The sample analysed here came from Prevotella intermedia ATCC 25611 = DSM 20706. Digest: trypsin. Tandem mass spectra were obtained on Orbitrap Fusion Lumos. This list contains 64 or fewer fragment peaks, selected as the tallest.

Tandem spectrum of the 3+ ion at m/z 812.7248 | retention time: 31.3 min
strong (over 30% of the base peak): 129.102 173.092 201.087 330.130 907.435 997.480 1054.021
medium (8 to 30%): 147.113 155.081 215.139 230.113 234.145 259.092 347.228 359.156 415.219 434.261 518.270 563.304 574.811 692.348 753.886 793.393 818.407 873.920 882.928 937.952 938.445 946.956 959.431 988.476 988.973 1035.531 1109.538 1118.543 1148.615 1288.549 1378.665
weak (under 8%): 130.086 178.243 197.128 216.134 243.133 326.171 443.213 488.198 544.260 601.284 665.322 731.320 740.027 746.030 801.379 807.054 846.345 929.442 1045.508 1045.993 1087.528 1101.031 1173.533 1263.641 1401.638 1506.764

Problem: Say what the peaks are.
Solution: {"147.113": "y1 +K", "234.145": "y2 +S", "347.228": "y3 +L", "434.261": "y4 +S", "563.304": "y5 +E", "692.348": "y6 +E", "793.393": "y7 +T", "907.435": "y8 +N", "1035.531": "y9 +K", "518.270": "y9 2+", "1148.615": "y10 +L", "574.811": "y10 2+", "1263.641": "y11 +D", "1378.665": "y12 +D", "1506.764": "y13 +K", "753.886": "y13 2+", "818.407": "y14 2+ +E", "882.928": "y15 2+ +E", "946.956": "y16 2+ +Q", "997.480": "y17 2+ +T", "1054.021": "y18 2+ +I", "1118.543": "y19 2+ +E", "746.030": "y19 3+", "201.087": "b2 +AE", "330.130": "b3 +E", "443.213": "b4 +I", "544.260": "b5 +T", "1173.533": "b10", "1288.549": "b11 +D", "1401.638": "b12 +L", "129.102": "y1-H2O", "130.086": "y1-NH3", "216.134": "y2-H2O", "873.920": "y15-H2O 2+", "937.952": "y16-H2O 2+", "938.445": "y16-NH3 2+", "988.476": "y17-H2O 2+", "988.973": "y17-NH3 2+", "1045.508": "y18-NH3 2+", "1109.538": "y19-H2O 2+", "173.092": "a2", "415.219": "a4", "807.054": "precursor-NH3 3+", "197.128": "IT-H2O internal", "215.139": "IT internal", "230.113": "TQ internal", "243.133": "EI internal", "259.092": "EE internal", "359.156": "TQE internal", "488.198": "TQEE internal"}

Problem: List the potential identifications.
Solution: AEEITQEEKDDLKNTEESLSK (0.99)